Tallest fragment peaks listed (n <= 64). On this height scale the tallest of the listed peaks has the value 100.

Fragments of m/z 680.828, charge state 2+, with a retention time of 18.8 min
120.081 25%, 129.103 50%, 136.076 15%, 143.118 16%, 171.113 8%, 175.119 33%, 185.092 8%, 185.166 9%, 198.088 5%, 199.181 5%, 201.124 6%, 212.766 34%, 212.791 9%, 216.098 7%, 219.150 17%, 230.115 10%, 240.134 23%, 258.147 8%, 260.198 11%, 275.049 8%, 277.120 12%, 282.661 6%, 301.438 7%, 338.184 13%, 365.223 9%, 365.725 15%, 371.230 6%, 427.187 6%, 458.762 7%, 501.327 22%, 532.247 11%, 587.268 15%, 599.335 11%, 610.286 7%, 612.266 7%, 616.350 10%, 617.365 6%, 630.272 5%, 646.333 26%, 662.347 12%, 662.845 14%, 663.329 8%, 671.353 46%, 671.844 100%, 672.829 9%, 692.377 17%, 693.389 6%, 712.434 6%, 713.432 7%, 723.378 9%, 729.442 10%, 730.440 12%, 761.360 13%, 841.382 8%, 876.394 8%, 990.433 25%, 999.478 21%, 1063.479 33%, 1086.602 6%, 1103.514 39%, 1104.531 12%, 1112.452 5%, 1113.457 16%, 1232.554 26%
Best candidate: KELNDDGEWVR, firm
Modified residues: none
Elemental formula: C58H89N17O21
Calculated monoisotopic mass: 1359.6419 Da
Matched intensity: 21%
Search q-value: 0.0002
Ions assigned:
y1: 175.119
y5: 646.333
y6: 761.360
y7: 876.394
y8: 990.433
y9: 1103.514
y10: 1232.554
b2: 258.147
b3: 371.230
b2-H2O: 240.134

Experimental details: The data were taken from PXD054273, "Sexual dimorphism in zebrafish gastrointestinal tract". Sample origin: Danio rerio. For digestion, trypsin was used. Measured on Q Exactive HF (HCD).